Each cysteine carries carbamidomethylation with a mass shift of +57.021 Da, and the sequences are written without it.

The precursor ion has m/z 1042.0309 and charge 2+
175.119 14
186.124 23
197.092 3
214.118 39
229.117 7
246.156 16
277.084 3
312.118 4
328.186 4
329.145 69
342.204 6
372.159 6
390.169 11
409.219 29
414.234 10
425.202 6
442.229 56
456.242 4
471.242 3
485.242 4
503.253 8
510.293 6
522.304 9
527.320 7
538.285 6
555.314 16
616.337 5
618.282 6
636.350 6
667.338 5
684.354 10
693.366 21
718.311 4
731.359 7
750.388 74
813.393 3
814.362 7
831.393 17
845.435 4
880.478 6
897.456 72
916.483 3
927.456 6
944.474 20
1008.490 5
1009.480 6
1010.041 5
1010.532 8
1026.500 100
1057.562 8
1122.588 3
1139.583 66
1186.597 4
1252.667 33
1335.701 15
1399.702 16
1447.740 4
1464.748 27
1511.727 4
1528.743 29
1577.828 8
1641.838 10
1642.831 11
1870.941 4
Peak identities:
ion	m/z
y1	175.119
a2	186.124
b2-17	197.092
b2	214.118
internal-DL	229.117
y2	246.156
internal-EM[Oxidation]	277.084
b3-17	312.118
internal-VDL	328.186
b3	329.145
internal-DLI	342.204
internal-IEM[Oxidation]-18	372.159
internal-IEM[Oxidation]	390.169
y3	409.219
a4	414.234
b4-17	425.202
b4	442.229
internal-DLIE	471.242
internal-LIEM[Oxidation]	503.253
y4	522.304
a5	527.320
b5-17	538.285
b5	555.314
y5	636.350
b6	684.354
y6	693.366
y7	750.388
b7-17	814.362
b7	831.393
b8-64	880.478
y8	897.456
a8	916.483
b8-17	927.456
b8	944.474
y9-18	1008.490
y9-17	1009.480
y9	1026.500
b9	1057.562
y10	1139.583
b10	1186.597
y11	1252.667
y12-64	1335.701
y12	1399.702
y13-64	1464.748
y13-17	1511.727
y13	1528.743
y14-64	1577.828
y14	1641.838
y14+i	1642.831
Ranking:
1. NVDLIEM[Oxidation]LIEFGGNIYAR	confident
PTMs: oxidation on M7
Monoisotopic mass: 2082.0456 Da
Error: +0.8 ppm
Explained intensity: 93%
Protein: Ankyrin repeat and SOCS box protein 13 (ASB13, Q8WXK3)
Residues: 194-211
Neutral mass: 2082.047 Da

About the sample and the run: This one is from Homo sapiens. Digestion enzyme: trypsin. Fragment ions were generated by HCD.